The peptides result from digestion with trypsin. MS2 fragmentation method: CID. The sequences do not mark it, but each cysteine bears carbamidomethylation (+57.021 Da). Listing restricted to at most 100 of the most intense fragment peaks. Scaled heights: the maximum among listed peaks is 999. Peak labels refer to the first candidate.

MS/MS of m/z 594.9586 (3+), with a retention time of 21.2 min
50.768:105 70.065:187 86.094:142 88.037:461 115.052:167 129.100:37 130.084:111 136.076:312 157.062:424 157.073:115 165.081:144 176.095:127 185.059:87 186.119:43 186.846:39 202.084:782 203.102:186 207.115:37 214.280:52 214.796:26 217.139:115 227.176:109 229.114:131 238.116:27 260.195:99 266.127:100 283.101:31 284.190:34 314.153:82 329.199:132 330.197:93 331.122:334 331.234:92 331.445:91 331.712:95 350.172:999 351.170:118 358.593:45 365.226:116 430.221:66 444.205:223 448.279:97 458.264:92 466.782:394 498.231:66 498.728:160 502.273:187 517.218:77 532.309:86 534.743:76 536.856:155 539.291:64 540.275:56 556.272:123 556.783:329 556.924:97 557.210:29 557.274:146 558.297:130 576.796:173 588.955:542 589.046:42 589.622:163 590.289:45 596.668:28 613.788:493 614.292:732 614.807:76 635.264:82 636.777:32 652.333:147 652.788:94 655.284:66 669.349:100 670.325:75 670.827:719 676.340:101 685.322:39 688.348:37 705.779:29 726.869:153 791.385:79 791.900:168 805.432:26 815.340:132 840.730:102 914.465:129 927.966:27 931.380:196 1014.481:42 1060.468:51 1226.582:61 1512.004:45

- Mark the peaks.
  202.084 (b2+); 614.292 (y10++ isotope); 588.955 (parent-H2O+++); 613.788 (y10++); 88.037 (imm(D)); 331.122 (b3+); 444.205 (b4+); 70.065 (imm(P)); 726.869 (y12++); 652.333 (y5+); 86.094 (imm(L/I)); 329.199 (y3+); 556.272 (y9++); 791.385 (y13++); 670.325 (y11++); 655.284 (b6-NH3+); 539.291 (b5-H2O+); 1226.582 (y10+); 540.275 (b5-NH3+); 1014.481 (y8+)

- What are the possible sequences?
  NSELIDPSFQWHGPR
Assignment confidence: firm, 99%

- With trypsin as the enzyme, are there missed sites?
  It has none.